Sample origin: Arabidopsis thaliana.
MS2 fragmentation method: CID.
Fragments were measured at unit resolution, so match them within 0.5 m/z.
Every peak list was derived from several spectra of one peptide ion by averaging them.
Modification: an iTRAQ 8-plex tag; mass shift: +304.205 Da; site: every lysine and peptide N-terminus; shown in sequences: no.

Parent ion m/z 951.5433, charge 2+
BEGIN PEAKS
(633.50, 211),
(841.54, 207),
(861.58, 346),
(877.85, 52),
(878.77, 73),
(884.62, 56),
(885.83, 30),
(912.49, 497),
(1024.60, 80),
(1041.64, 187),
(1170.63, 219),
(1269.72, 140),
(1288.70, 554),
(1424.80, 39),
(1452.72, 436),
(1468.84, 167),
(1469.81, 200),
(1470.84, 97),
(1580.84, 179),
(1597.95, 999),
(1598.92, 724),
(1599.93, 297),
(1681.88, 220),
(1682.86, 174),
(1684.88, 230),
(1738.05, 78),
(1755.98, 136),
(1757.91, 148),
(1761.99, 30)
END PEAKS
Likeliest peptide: AGISVEEANIYK
Conf.: 99%
Could also be: none close
PTMs: only the fixed ones
Molecular formula: C71[13C]14H140N20[15N]2O26
Explained intensity: 40%
Peak labels: b10 1288.70, y5 912.49, b6 861.58, y7 1170.63, b4 633.50, y4 841.54, y10 1469.81, y6 1041.64, y8 1269.72, y10 isotope 1470.84, y6-17 1024.60